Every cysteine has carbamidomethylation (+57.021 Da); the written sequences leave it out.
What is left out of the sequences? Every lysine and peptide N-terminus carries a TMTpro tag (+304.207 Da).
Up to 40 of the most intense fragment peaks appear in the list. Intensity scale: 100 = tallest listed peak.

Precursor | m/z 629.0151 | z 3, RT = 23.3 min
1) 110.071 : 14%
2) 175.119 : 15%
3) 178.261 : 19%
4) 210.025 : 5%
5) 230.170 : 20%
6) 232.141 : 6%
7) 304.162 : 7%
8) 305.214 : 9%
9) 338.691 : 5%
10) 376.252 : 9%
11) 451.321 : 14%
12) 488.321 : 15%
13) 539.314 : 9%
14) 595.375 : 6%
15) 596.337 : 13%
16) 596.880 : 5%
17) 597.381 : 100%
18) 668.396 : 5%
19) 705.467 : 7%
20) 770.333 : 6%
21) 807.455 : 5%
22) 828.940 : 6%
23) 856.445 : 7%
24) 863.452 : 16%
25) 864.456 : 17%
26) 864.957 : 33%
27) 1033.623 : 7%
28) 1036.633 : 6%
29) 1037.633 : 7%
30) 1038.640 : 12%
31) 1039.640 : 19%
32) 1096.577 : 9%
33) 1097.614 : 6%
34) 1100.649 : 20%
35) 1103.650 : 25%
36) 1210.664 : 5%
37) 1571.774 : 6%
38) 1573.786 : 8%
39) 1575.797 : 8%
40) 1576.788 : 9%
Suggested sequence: AYHLACKEER
Assignment confidence: 99%
Other contenders: nothing close
PTMs: only the fixed ones
Elemental formula: C70[13C]14H135N19[15N]4O23S
Theoretical neutral mass: 1884.0173 Da
Mass error: +3.3 ppm
Intensity explained: 15%
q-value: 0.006
Protein: Protein kinase C and casein kinase substrate in neurons protein 1 (Pacsin1, Q61644)
Residues: 156-165
Protein's organism: Mus musculus
Observed mass: 1884.023 Da
Ion assignments:
175.119	y1
304.162	y2
1096.577	y6
376.252	b1
539.314	b2
338.691	b3++
110.071	imm. H
305.214	whole tag

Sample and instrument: Species: Mus musculus. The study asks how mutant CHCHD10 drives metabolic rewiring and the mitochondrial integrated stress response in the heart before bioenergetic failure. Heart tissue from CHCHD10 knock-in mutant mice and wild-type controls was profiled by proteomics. Experimental condition: material: heart. Proteins were subjected to digestion with trypsin. Acquired on Orbitrap Fusion Lumos with HCD.